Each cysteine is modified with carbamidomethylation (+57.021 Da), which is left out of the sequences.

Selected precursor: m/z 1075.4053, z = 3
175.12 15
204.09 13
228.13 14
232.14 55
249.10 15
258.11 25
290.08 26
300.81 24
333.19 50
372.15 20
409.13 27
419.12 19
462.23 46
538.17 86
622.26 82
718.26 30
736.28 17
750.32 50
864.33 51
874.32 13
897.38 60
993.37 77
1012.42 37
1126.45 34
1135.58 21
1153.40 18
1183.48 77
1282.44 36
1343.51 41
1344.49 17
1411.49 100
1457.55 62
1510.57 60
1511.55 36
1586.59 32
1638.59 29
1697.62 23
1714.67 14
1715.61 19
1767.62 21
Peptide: [-17.0265]-QHCEPTQECEEVQENCGNDFQCETGR (near certain, 99%)
Modified residues: cyclisation to pyroglutamate on the N-terminus | Chemical formula: C125H186N40O53S4 | Calculated mass: 3223.1972 Da | Precursor error: -1.0 ppm | Bonds covered: 23 of 25 | Protein match: Complement component C9 (C9, Q62930) | Observed mass: 3223.194 Da
Identified fragments:
175.12: y1
228.13: internal VQ
232.14: y2
249.10: b2
258.11: internal QE
290.08: internal CE
333.19: y3
372.15: internal QEN
409.13: b3
419.12: internal ECE
462.23: y4
538.17: b4
622.26: y5
718.26: b6-H2O
736.28: b6
750.32: y6
864.33: b7
897.38: y7
993.37: b8
1012.42: y8
1126.45: y9
1153.40: b9
1183.48: y10
1282.44: b10
1343.51: y11
1411.49: b11
1457.55: y12
1510.57: b12
1586.59: y13
1638.59: b13
1697.62: y14-NH3
1714.67: y14

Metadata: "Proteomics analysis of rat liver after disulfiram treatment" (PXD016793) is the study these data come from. Taxon: Rattus norvegicus. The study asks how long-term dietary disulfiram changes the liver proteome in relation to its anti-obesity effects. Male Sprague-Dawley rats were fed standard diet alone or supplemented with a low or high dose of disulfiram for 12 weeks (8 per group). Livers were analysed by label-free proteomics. The sample: strain: Sprague-Dawley; material: liver; treatment: none (standard diet alone); dose: 0 mg/kg body weight; medium: standard diet; time: 12 weeks. Digestion protease: trypsin. Spectra from Q Exactive, fragmentation method HCD.